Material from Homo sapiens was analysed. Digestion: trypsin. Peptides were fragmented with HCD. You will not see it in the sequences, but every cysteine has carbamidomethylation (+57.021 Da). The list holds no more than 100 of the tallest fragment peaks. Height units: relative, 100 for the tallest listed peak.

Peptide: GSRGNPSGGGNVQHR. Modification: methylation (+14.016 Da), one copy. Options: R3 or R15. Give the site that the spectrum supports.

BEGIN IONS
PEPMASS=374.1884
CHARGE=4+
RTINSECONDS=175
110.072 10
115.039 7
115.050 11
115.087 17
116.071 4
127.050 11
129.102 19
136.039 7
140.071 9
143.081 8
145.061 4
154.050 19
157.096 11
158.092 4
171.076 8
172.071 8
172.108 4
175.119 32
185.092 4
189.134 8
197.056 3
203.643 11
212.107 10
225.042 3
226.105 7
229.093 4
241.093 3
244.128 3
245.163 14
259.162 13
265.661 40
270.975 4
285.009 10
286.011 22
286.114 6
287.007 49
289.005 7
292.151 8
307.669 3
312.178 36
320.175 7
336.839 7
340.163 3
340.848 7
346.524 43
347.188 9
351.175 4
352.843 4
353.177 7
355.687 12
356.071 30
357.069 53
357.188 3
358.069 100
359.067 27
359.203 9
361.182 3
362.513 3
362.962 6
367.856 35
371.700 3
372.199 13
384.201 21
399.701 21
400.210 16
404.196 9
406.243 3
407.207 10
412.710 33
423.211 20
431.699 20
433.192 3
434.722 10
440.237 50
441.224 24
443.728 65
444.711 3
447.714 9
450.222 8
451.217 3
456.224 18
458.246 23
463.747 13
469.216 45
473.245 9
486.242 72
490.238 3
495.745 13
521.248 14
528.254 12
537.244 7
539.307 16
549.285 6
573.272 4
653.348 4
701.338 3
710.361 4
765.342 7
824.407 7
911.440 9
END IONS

site: R3 | peptide: GSR[Methyl]GNPSGGGNVQHR. For y2 at 312.178, y3 at 440.237 and b5 at 486.242, R3 gives a match and placement on R15 gives none.

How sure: 99%
Interpreted peaks: immonium H 110.07, b2-18 127.05, b2 145.06, b3(2+) 158.09, internal GGG 172.07, y1 175.12, y3-17(2+) 212.11, internal GGN 229.09, internal GGGN 286.11, b6(2+) 292.15, y2 312.18, y10(3+) 336.84, y6(2+) 355.69, b4 372.20, y7(2+) 384.20, y8-17(2+) 404.20, y8(2+) 412.71, y3-17 423.21, y3 440.24, y9-17(2+) 447.71, y9(2+) 456.22, a5 458.25, b5-17 469.22, b5 486.24, y10-18(2+) 495.75, y4 539.31, y5 653.35, y8 824.41, y9 911.44